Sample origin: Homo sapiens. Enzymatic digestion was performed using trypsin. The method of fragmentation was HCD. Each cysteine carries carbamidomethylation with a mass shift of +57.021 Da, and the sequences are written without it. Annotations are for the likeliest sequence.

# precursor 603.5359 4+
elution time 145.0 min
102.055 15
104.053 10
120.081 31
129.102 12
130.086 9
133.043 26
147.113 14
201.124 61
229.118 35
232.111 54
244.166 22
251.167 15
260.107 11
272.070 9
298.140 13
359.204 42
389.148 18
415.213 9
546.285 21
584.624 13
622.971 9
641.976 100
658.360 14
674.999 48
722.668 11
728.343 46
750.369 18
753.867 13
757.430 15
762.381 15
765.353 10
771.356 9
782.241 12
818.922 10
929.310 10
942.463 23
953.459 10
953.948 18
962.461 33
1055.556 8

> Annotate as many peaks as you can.
102.06 -> Imm-E, 104.05 -> Imm-M, 120.08 -> Imm-F, 133.04 -> Imm-C(cam), 201.12 -> a2, 229.12 -> b2, 232.11 -> CV-CO internal, 251.17 -> y4++, 260.11 -> CV internal, 359.20 -> y6++, 389.15 -> b3, 546.29 -> y13+++, 584.62 -> y14+++, 622.97 -> y15+++, 641.98 -> y16+++, 675.00 -> y17+++, 728.34 -> y18+++, 753.87 -> y12-NH3++, 762.38 -> y12++, 771.36 -> y19+++, 818.92 -> y13++, 953.46 -> y16-H2O++, 953.95 -> y16-NH3++, 962.46 -> y16++

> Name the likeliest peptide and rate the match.
VECVGDDIAWMRFDSEGRLR (very strong, 99%)

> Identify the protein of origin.
Phosphoenolpyruvate carboxykinase [GTP], mitochondrial (PCK2, Q16822), residues 323 to 342.

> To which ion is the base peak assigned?
m/z 641.976 = y16+++; the last 16 residues (GDDIAWMRFDSEGRLR), charge 3+.

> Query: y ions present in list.
y4, y6, y12, y13, y14, y15, y16, y17, y18 and y19.